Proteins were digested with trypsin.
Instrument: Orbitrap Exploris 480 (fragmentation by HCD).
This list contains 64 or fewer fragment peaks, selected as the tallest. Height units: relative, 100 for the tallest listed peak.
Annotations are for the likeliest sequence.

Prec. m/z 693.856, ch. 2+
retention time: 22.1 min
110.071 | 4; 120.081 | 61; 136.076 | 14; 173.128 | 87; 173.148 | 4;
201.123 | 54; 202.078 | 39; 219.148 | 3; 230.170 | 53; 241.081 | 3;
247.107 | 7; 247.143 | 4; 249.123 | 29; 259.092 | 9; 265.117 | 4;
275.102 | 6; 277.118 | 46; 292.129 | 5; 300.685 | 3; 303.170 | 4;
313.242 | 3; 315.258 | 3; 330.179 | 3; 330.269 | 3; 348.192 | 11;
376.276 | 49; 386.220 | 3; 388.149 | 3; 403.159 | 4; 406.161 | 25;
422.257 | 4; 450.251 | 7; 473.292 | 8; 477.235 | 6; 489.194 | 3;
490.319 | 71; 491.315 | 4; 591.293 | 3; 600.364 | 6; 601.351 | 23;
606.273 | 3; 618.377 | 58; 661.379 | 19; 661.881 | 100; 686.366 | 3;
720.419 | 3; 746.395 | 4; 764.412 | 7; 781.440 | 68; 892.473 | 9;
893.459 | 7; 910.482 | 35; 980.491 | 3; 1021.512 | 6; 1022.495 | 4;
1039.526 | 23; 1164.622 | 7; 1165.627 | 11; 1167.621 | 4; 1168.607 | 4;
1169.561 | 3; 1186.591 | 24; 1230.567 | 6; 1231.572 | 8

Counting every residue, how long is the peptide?
Length: 9 residues.

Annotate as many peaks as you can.
173.128 is a2, 490.319 is y2, 781.440 is y4, 120.081 is imm(F), 618.377 is y3, 201.123 is b2, 230.170 is tag ion, 376.276 is y1, 277.118 is int. FE, 910.482 is y5, 249.123 is int. FE-CO, 406.161 is int. FEE, 1186.591 is y7, 1039.526 is y6, 601.351 is y3-NH3, 136.076 is imm(Y), 348.192 is b3, 259.092 is int. EE, 892.473 is y5-H2O, 473.292 is y2-NH3, 764.412 is y4-NH3, 893.459 is y5-NH3, 477.235 is b4, 1021.512 is y6-H2O, 600.364 is y3-H2O, 292.129 is int. YQ, 247.143 is int. VF, 1022.495 is y6-NH3, 330.179 is b3-H2O, 606.273 is b5, 388.149 is int. FEE-H2O, 241.081 is int. EE-H2O, 219.148 is int. VF-CO, 1169.561 is y7-NH3

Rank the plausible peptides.
  TVFEEYQNK[TMT6plex]: very strong

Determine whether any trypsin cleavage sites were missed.
None.

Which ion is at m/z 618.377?
The ion y3 accounts for m/z 618.377: the last 3 residues (QNK), charge 1+.

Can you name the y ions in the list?
y1, y2, y3, y4, y5, y6 and y7.